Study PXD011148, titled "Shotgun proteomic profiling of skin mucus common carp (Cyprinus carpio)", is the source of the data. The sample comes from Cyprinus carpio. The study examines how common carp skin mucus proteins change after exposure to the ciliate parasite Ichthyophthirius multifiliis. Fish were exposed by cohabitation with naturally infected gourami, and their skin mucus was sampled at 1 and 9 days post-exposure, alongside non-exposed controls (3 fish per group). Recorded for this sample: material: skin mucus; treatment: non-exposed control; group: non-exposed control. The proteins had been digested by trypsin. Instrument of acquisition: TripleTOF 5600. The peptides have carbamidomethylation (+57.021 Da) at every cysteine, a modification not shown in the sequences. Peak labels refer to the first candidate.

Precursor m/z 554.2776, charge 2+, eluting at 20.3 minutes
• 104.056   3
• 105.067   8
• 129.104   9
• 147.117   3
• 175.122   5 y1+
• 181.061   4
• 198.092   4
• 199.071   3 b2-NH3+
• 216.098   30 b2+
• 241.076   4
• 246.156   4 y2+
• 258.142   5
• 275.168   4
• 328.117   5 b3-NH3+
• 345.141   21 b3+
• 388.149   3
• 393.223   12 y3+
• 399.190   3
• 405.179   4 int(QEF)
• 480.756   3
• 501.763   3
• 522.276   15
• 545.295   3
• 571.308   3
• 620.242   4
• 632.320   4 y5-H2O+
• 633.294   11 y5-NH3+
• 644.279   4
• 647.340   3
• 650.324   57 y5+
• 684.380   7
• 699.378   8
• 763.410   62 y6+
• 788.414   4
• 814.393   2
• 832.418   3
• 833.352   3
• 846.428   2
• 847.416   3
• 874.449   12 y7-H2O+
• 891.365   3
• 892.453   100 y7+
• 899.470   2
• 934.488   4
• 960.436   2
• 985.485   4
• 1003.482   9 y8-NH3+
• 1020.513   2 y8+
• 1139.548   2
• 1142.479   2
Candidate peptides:
1. SQEIQEFAR 99%
Chemical formula: C47H74N14O17; Calculated mass: 1106.5356 Da; Bonds covered: 7 of 8; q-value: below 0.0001; Protein's organism: Cyprinus carpio; Residues the ladder does not order: Q5-E6